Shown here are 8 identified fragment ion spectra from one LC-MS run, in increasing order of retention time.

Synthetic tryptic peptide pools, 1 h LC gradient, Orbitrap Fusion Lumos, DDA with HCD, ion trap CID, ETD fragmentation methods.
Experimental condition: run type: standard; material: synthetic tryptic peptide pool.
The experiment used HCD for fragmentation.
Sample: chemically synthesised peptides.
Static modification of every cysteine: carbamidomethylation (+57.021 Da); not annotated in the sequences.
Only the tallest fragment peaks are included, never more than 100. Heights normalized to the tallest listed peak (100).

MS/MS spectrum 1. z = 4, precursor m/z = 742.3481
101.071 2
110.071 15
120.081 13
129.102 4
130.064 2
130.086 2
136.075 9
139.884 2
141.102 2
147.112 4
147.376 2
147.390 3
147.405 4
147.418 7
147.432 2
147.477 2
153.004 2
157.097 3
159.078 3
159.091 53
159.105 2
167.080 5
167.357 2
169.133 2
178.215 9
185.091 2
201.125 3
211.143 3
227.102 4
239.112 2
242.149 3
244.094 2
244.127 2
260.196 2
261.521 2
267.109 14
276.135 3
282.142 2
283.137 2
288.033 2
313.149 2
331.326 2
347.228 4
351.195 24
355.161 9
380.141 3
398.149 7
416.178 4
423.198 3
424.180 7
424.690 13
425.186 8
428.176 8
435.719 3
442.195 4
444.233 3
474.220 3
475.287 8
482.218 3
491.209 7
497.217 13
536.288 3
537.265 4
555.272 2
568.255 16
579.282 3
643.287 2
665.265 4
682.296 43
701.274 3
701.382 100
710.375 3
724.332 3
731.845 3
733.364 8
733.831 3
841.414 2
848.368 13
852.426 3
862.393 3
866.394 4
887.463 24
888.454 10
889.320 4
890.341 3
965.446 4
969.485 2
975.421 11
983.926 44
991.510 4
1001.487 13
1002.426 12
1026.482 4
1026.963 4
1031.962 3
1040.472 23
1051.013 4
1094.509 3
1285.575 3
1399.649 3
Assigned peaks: 147.112 (y1+ +K), 260.196 (y2+ +I), 347.228 (y3+ +S), 475.287 (y4+ +Q), 701.382 (y6+ +PE), 351.195 (y6++), 887.463 (y7+ +W), 444.233 (y7++), 1001.487 (y16++), 1051.013 (y17++ +V), 267.109 (b2+ +HE), 398.149 (b3+ +M), 497.217 (b4+ +V), 568.255 (b5+ +A), 682.296 (b6+ +N), 965.446 (b9+ +PSV), 862.393 (b15++), 983.926 (b17++ +QD), 1040.472 (b18++ +L), 129.102 (y1-H2O+), 130.086 (y1-NH3+), 435.719 (y7-NH3++), 380.141 (b3-H2O+), 665.265 (b6-NH3+), 848.368 (b8-H2O+), 424.690 (b8-H2O++), 425.186 (b8-NH3++), 474.220 (b9-H2O++), 975.421 (b17-NH3++), 1031.962 (b18-NH3++), 239.112 (a2+), 157.097 (internal-PS-CO), 167.080 (internal-PS-H2O), 185.091 (internal-PS), 201.125 (internal-SI), 227.102 (internal-PE), 244.094 (internal-QD), 283.137 (internal-ANP), 355.161 (internal-PEQ), 442.195 (internal-PEQS), 555.272 (internal-PEQSI), 101.071 (immonium Q), 110.071 (immonium H), 120.081 (immonium F), 159.091 (immonium W), 888.454 (y7+ iso1)
Interpretation: HEMVANPSVLCSHFNQDLWPEQSIK, fairly high

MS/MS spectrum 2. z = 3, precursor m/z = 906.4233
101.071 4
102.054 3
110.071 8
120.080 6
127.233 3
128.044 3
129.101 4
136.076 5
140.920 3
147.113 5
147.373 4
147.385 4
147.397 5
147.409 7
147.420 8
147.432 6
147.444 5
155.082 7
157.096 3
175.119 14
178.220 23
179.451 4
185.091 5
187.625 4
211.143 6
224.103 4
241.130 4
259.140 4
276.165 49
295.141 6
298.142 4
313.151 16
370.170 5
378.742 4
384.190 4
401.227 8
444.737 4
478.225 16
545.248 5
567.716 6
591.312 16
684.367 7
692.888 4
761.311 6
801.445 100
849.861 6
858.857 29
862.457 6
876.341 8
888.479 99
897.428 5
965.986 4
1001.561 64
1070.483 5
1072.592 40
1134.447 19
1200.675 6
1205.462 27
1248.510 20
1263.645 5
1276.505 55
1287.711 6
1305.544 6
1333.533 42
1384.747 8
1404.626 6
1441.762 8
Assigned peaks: 175.119 (y1+ +R), 276.165 (y2+ +T), 478.225 (y4+ +SD), 591.312 (y5+ +L), 801.445 (y7+ +PL), 401.227 (y7++), 888.479 (y8+ +S), 444.737 (y8++), 1001.561 (y9+ +L), 1072.592 (y10+ +A), 1200.675 (y11+ +Q), 1287.711 (y12+ +S), 1384.747 (y13+ +P), 692.888 (y13++), 1441.762 (y14+ +G), 545.248 (b4+), 761.311 (b6+ +SE), 876.341 (b7+ +D), 1134.447 (b9+ +EE), 567.716 (b9++), 1205.462 (b10+ +A), 1276.505 (b11+ +A), 1333.533 (b12+ +G), 858.857 (b16++), 259.140 (y2-NH3+), 684.367 (y13-NH3++), 849.861 (b16-H2O++), 1248.510 (a11+), 1305.544 (a12+), 155.082 (internal-GP), 157.096 (internal-PS-CO), 185.091 (internal-PS), 211.143 (internal-PL), 295.141 (internal-PSQ-H2O), 313.151 (internal-PSQ), 370.170 (internal-GPSQ), 384.190 (internal-PSQA), 101.071 (immonium Q), 102.054 (immonium E)
Interpretation: DRWSSEDEEAAGPSQALSPLLSDTR, high

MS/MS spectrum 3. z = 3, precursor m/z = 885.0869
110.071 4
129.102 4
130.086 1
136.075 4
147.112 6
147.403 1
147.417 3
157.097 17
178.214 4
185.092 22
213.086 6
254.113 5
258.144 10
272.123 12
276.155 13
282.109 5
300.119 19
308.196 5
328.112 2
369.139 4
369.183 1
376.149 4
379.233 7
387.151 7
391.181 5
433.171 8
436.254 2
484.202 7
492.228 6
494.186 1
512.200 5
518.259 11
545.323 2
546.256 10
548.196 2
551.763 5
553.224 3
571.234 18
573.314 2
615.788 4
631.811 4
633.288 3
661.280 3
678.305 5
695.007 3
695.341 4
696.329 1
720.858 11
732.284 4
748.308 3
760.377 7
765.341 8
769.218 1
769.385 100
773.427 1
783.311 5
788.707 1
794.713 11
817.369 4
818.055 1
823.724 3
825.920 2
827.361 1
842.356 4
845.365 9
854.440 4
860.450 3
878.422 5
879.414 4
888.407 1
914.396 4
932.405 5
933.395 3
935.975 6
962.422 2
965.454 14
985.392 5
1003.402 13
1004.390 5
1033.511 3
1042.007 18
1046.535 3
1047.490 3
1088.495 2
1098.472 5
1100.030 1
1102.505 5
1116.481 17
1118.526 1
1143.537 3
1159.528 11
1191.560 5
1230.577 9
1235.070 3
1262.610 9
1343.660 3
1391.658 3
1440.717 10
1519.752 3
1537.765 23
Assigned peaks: 147.112 (y1+ +K), 276.155 (y2+ +E), 391.181 (y3+ +D), 492.228 (y4+ +T), 678.305 (y5+ +W), 765.341 (y6+ +S), 878.422 (y7+ +L), 965.454 (y8+ +S), 1102.505 (y9+ +H), 551.763 (y9++), 1159.528 (y10+ +G), 1230.577 (y11+ +A), 615.788 (y11++), 1343.660 (y12+ +L), 1440.717 (y13+ +P), 720.858 (y13++), 1537.765 (y14+ +P), 769.385 (y14++), 825.920 (y15++ +L), 854.440 (y16++ +G), 935.975 (y17++ +Y), 1042.007 (y19++ +PD), 1191.560 (y22++ +PSD), 794.713 (y22+++), 1235.070 (y23++ +S), 823.724 (y23+++), 185.092 (b2+ +SP), 272.123 (b3+ +S), 571.234 (b6+ +PSD), 783.311 (b8+ +PD), 1003.402 (b10+ +YG), 1116.481 (b11+ +L), 888.407 (b18++), 129.102 (y1-H2O+), 130.086 (y1-NH3+), 258.144 (y2-H2O+), 661.280 (y5-NH3+), 748.308 (y6-NH3+), 1519.752 (y14-H2O+), 760.377 (y14-H2O++), 254.113 (b3-H2O+), 553.224 (b6-H2O+), 985.392 (b10-H2O+), 1098.472 (b11-H2O+), 157.097 (a2+), 1088.495 (a11+), 879.414 (prec-NH3+++), 213.086 (internal-DP), 282.109 (internal-PSD-H2O), 300.119 (internal-PSD), 308.196 (internal-LPP), 328.112 (internal-DPD), 376.149 (internal-PDY), 379.233 (internal-PPLA), 387.151 (internal-SPSD), 433.171 (internal-PDYG), 436.254 (internal-PPLAG), 484.202 (internal-PSPSD), 512.200 (internal-PSDPD), 546.256 (internal-PDYGL), 573.314 (internal-PPLAGH), 110.071 (immonium H), 136.075 (immonium Y), 1004.390 (b10+ iso1)
Interpretation: SPSPSDPDYGLPPLAGHSLSWTDEK, high

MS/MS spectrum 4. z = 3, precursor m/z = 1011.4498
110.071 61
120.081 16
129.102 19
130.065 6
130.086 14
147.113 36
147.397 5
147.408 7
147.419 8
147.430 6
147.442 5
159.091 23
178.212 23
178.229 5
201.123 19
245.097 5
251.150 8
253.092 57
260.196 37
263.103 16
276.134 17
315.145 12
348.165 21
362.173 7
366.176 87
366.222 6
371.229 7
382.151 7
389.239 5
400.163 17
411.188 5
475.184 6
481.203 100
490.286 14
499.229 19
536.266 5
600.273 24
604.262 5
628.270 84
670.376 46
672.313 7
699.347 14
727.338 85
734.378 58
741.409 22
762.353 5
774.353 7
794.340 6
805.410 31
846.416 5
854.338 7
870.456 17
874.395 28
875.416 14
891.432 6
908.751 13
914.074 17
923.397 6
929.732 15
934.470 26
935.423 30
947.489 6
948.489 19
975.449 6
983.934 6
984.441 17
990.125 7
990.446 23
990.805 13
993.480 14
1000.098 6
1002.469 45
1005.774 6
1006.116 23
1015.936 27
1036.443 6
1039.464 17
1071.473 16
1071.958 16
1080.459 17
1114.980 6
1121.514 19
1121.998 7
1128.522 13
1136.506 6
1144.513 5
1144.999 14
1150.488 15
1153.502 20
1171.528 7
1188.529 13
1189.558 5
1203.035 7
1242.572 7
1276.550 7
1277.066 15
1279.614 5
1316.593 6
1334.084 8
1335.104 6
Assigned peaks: 147.113 (y1+ +K), 260.196 (y2+ +I), 389.239 (y3+ +E), 490.286 (y4+ +T), 734.378 (y6+ +PM(+15.99)), 805.410 (y7+ +A), 536.266 (y9++ +HE), 1128.522 (y10+ +G), 1242.572 (y11+ +N), 672.313 (y12++ +T), 794.340 (y14++ +DE), 1015.936 (y17++ +WQE), 1153.502 (y19++ +FQ), 1203.035 (y20++ +V), 1276.550 (y21++ +F), 1334.084 (y22++ +D), 935.423 (y23+++ +H), 366.176 (b3+ +DIH), 481.203 (b4+ +D), 628.270 (b5+ +F), 727.338 (b6+ +V), 874.395 (b7+ +F), 1002.469 (b8+ +Q), 1188.529 (b9+ +W), 1316.593 (b10+ +Q), 129.102 (y1-H2O+), 130.086 (y1-NH3+), 371.229 (y3-H2O+), 670.376 (y6-CH4SO+), 741.409 (y7-CH4SO+), 870.456 (y8-CH4SO+), 1279.614 (y12-CH4SO+), 762.353 (y14-CH4SO++), 983.934 (y17-CH4SO++), 1121.514 (y19-CH4SO++), 1144.513 (y19-H2O++), 1144.999 (y19-NH3++), 348.165 (b3-H2O+), 984.441 (b8-H2O+), 1171.528 (b9-NH3+), 201.123 (a2+), 600.273 (a5+), 699.347 (a6+), 846.416 (a7+), 990.125 (prec-CH4SO+++), 1005.774 (prec-NH3+++), 245.097 (internal-PM(+15.99)), 251.150 (internal-IH), 253.092 (internal-HD), 263.103 (internal-DF), 276.134 (internal-FQ), 315.145 (internal-QW), 362.173 (internal-DFV), 400.163 (internal-HDF), 475.184 (internal-PM(+15.99)TE), 499.229 (internal-HDFV), 110.071 (immonium H), 120.081 (immonium F), 159.091 (immonium W), 990.446 (prec-CH4SO+++ iso1), 1121.998 (y19-CH4SO++ iso1), 1277.066 (y21++ iso1)
Interpretation: DIHDFVFQWQEDETNGHEAPM(+15.99)TEIK, high

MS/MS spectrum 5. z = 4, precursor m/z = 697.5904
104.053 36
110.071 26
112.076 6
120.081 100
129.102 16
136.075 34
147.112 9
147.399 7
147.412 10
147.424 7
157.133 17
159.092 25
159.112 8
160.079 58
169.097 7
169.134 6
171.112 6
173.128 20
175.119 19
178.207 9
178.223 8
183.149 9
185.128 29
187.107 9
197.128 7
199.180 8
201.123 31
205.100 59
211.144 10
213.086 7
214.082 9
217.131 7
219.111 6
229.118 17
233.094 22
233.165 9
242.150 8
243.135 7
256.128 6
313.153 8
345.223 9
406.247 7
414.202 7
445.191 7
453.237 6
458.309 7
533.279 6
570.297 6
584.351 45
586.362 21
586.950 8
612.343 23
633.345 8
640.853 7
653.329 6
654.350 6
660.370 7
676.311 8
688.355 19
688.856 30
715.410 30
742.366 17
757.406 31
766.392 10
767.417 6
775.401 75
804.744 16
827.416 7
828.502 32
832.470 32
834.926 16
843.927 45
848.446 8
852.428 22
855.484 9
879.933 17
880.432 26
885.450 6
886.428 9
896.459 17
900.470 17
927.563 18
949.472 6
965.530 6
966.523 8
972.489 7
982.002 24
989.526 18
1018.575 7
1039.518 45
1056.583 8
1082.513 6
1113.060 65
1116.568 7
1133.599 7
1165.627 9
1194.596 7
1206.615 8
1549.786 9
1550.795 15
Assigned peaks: 175.119 (y1+ +R), 345.223 (y3+ +GL), 458.309 (y4+ +L), 586.362 (y5+ +Q), 715.410 (y6+ +E), 828.502 (y7+ +L), 927.563 (y8+ +V), 1056.583 (y9+ +E), 640.853 (y11++ +HS), 1549.786 (y14+ +PGD), 775.401 (y14++), 843.927 (y15++ +H), 900.470 (y16++ +I), 982.002 (y17++ +Y), 1039.518 (y18++ +D), 1113.060 (y19++ +F), 742.366 (y19+++), 852.428 (y23+++), 233.094 (b2+ +MT), 766.392 (y14-H2O++), 834.926 (y15-H2O++), 205.100 (a2+), 159.112 (internal-SV-CO), 169.097 (internal-SV-H2O), 171.112 (internal-LG), 187.107 (internal-SV), 201.123 (internal-EV-CO), 229.118 (internal-EV), 242.150 (internal-QL), 243.135 (internal-LE), 104.053 (immonium M), 110.071 (immonium H), 120.081 (immonium F), 136.075 (immonium Y), 1550.795 (y14+ iso1)
Interpretation: MTGSSVFDYIHPGDHSEVLEQLGLR, high

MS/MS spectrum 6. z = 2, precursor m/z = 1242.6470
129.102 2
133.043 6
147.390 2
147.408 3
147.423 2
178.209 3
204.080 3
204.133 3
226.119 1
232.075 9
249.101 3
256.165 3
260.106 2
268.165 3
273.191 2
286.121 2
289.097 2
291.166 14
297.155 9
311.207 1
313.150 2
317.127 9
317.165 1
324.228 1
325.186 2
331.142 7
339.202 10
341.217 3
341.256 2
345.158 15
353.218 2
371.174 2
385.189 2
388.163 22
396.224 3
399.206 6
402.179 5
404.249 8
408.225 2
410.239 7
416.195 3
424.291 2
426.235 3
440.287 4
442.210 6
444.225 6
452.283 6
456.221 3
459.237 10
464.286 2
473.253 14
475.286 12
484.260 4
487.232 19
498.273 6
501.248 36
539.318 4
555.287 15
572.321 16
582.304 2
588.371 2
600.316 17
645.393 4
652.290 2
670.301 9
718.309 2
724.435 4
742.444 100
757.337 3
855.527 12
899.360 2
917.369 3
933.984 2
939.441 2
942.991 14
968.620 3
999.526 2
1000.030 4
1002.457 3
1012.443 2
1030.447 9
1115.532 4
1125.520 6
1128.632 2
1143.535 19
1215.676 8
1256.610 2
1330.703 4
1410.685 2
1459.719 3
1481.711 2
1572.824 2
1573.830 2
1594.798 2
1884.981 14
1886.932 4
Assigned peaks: 204.133 (y2+ +GK), 291.166 (y3+ +S), 404.249 (y4+ +I), 475.286 (y5+ +A), 588.371 (y6+ +L), 645.393 (y7+ +G), 742.444 (y8+ +P), 855.527 (y9+ +L), 968.620 (y10+ +L), 1128.632 (y11+ +C), 1215.676 (y12+ +S), 1330.703 (y13+ +D), 1572.824 (y15+ +LE), 1884.981 (y19+), 942.991 (y19++), 999.526 (y20++ +L), 256.165 (b3+ +VGV), 416.195 (b4+ +C), 487.232 (b5+ +A), 600.316 (b6+ +L), 724.435 (y8-H2O+), 933.984 (y19-H2O++), 582.304 (b6-H2O+), 129.102 (a2+), 459.237 (a5+), 572.321 (a6+), 204.080 (internal-CA-CO), 232.075 (internal-CA), 260.106 (internal-VC), 268.165 (internal-LPG), 313.150 (internal-PGGT), 317.127 (internal-GVC), 324.228 (internal-LLP), 325.186 (internal-LPGG), 331.142 (internal-VCA), 339.202 (internal-ALPG), 345.158 (internal-CAL), 388.163 (internal-GVCA), 426.235 (internal-PGGTL), 442.210 (internal-CALP), 444.225 (internal-VCAL), 452.283 (internal-PGLAI), 484.260 (internal-CLLP), 539.318 (internal-PGLAIS), 133.043 (immonium C(cam)), 1000.030 (y20++ iso1), 1573.830 (y15+ iso1)
Interpretation: VGVCALPGGTLEDSCLLPGLAISGK, high

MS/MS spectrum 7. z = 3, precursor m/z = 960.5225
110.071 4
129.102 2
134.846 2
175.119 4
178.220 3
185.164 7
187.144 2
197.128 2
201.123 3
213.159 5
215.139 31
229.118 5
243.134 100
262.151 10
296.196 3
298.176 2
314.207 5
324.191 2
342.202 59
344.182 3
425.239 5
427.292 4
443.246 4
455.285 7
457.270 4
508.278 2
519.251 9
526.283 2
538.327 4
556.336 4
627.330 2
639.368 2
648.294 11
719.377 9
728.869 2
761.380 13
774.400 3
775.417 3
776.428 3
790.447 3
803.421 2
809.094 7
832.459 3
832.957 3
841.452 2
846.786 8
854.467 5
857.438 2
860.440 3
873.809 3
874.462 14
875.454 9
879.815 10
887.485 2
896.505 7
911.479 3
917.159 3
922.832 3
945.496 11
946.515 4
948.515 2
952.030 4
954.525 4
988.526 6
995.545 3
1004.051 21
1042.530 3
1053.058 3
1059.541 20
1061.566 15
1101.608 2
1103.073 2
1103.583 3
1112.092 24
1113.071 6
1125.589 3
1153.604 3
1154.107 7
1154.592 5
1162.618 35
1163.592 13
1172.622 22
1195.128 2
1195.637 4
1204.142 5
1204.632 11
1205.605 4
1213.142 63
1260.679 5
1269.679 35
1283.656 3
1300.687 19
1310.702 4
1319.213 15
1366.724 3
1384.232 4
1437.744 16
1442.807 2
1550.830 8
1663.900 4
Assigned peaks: 175.119 (y1+ +R), 262.151 (y2+ +S), 519.251 (y4+ +QE), 648.294 (y5+ +E), 761.380 (y6+ +L), 874.462 (y7+ +L), 945.496 (y8+ +A), 1059.541 (y9+ +N), 1172.622 (y10+ +L), 1300.687 (y11+ +Q), 1437.744 (y12+ +H), 719.377 (y12++), 1550.830 (y13+ +L), 1663.900 (y14+ +L), 832.459 (y14++), 896.505 (y15++ +K), 1004.051 (y17++ +SQ), 1061.566 (y18++ +D), 1112.092 (y19++ +T), 1162.618 (y20++ +T), 1213.142 (y21++ +T), 1269.679 (y22++ +L), 846.786 (y22+++), 1319.213 (y23++ +V), 879.815 (y23+++), 922.832 (y24+++ +E), 243.134 (b2+ +IE), 342.202 (b3+ +V), 455.285 (b4+ +L), 556.336 (b5+ +T), 1442.807 (b13+), 854.467 (b15++ +HQ), 857.438 (y7-NH3+), 1283.656 (y11-NH3+), 952.030 (y16-NH3++), 995.545 (y17-NH3++), 1053.058 (y18-NH3++), 1103.073 (y19-H2O++), 1103.583 (y19-NH3++), 1153.604 (y20-H2O++), 1154.107 (y20-NH3++), 1204.142 (y21-H2O++), 1204.632 (y21-NH3++), 1260.679 (y22-H2O++), 1310.702 (y23-NH3++), 324.191 (b3-H2O+), 538.327 (b5-H2O+), 639.368 (b6-H2O+), 215.139 (a2+), 314.207 (a3+), 427.292 (a4+), 954.525 (prec-H2O+++), 185.164 (internal-VL-CO), 201.123 (internal-EV-CO), 213.159 (internal-VL), 229.118 (internal-EV), 443.246 (internal-EVLT), 457.270 (internal-SQKL), 110.071 (immonium H), 832.957 (y14++ iso1), 875.454 (y7+ iso1), 946.515 (y8+ iso1), 1154.592 (y20-NH3++ iso1)
Interpretation: IEVLTTTDSQKLLHQLNALLEQESR, high

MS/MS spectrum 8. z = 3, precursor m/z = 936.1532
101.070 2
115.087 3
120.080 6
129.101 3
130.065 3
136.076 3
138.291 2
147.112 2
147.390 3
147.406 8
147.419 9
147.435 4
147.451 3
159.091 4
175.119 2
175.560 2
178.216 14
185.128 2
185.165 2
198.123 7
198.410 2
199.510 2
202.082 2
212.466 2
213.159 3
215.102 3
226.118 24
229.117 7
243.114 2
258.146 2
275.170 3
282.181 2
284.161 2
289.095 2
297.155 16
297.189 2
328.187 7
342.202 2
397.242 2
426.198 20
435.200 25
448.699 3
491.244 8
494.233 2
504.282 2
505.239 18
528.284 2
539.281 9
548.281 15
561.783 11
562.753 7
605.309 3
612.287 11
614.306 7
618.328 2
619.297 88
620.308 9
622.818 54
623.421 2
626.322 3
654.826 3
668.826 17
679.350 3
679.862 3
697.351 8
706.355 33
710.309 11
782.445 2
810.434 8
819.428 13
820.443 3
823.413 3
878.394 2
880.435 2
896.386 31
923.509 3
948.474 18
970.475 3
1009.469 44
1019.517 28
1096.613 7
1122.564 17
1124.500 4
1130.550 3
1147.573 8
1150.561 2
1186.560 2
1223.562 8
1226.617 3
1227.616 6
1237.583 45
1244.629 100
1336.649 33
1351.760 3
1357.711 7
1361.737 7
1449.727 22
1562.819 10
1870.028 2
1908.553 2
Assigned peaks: 147.112 (y1+ +K), 275.170 (y2+ +Q), 435.200 (y3+ +C), 548.281 (y4+ +I), 706.355 (y6+ +SA), 819.428 (y7+ +I), 948.474 (y8+ +E), 1019.517 (y9+ +A), 1147.573 (y10+ +Q), 1244.629 (y11+ +P), 622.818 (y11++), 1357.711 (y12+ +L), 185.128 (b2+ +IA), 494.233 (b5+ +GDH), 710.309 (b7+ +SE), 896.386 (b8+ +W), 448.699 (b8++), 1009.469 (b9+ +L), 505.239 (b9++), 1122.564 (b10+ +I), 561.783 (b10++), 1237.583 (b11+ +D), 619.297 (b11++), 1336.649 (b12+ +V), 668.826 (b12++), 1449.727 (b13+ +L), 1562.819 (b14+ +L), 129.101 (y1-H2O+), 258.146 (y2-NH3+), 1130.550 (y10-NH3+), 1226.617 (y11-H2O+), 614.306 (y11-NH3++), 185.165 (internal-VL-CO), 198.123 (internal-PQ-CO), 213.159 (internal-VL), 215.102 (internal-DV), 226.118 (internal-PQ), 229.117 (internal-ID), 289.095 (internal-CQ), 297.155 (internal-PQA), 328.187 (internal-IDV), 342.202 (internal-LID), 426.198 (internal-PQAE), 528.284 (internal-WLID), 539.281 (internal-PQAEI), 626.322 (internal-PQAEIS), 101.070 (immonium Q), 159.091 (immonium W), 820.443 (y7+ iso1)
Interpretation: IAGDHSEWLIDVLLPQAEISAICQK, high